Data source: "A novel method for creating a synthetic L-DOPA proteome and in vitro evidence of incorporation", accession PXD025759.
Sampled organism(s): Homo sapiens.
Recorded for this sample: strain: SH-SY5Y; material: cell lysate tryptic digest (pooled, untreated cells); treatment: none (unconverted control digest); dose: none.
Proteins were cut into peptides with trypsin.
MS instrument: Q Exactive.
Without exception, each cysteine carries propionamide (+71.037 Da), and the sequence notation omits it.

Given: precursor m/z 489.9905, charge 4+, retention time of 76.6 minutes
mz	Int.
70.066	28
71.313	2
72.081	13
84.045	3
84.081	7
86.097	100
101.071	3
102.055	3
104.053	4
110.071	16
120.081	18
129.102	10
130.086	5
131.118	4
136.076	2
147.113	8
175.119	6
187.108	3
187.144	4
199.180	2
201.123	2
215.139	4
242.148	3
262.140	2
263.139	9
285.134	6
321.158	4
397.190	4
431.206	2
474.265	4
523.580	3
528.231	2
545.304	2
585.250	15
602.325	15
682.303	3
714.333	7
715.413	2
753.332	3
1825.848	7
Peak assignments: {"y1 +K": 147.113, "y2 +C": 321.158, "y5 +HQQ": 714.333, "y6++ +F": 431.206, "y13+++": 523.580, "b2 +LQ": 242.148, "y1-H2O": 129.102, "y1-NH3": 130.086, "y15-H2O": 1825.848, "int. FH": 285.134, "Imm-V": 72.081, "Imm-Q-NH3": 84.045, "Imm-K-NH3": 84.081, "Imm-L/I": 86.097, "Imm-Q": 101.071, "Imm-H": 110.071, "Imm-F": 120.081}
Hits:
#1 LQFHDVAGDIFHQQCK, 0.90
Mods: only the fixed ones; Error: +0.9 ppm; Share of listed intensity explained: 63%; Bonds covered: 6 of 15; From protein: Glucose-6-phosphate 1-dehydrogenase (G6PD, P11413); Measured neutral mass: 1955.933 Da; Order not shown by the fragments: L1-Q2, H4-I10, H12-Q14